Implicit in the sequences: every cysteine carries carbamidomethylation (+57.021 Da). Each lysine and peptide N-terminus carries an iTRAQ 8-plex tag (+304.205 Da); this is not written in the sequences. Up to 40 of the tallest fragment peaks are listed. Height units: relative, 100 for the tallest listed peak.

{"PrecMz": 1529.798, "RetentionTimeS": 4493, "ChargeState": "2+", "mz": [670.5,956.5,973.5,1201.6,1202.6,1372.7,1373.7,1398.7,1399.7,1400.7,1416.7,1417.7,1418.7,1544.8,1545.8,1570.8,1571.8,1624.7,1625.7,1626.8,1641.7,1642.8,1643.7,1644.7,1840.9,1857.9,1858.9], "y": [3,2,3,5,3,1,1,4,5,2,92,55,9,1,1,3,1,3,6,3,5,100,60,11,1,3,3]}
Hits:
1. YYLNDLDRVADPSYLPTQQDVLR 60%
Ion assignments: 1416.7: y12 | 1857.9: y16 | 973.5: b5 | 1201.6: b7 | 1642.8: b11 | 1398.7: y12-H2O | 1399.7: y12-NH3 | 1840.9: y16-NH3 | 1624.7: b11-H2O | 1625.7: b11-NH3 | 1202.6: b7 13C | 1400.7: y12-NH3 13C | 1417.7: y12 13C | 1626.8: b11-NH3 13C | 1643.7: b11 13C | 1858.9: y16 13C

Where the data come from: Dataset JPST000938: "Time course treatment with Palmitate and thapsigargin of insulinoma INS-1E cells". Sample: Rattus rattus. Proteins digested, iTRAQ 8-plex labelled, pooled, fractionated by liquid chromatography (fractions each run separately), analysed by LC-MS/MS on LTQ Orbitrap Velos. Sample conditions: material: INS-1E insulinoma cells; strain: INS-1E. Peptides were generated by digestion with trypsin. Instrument: LTQ Orbitrap Velos (fragmentation by CID). Fragment tolerance: 0.5 m/z.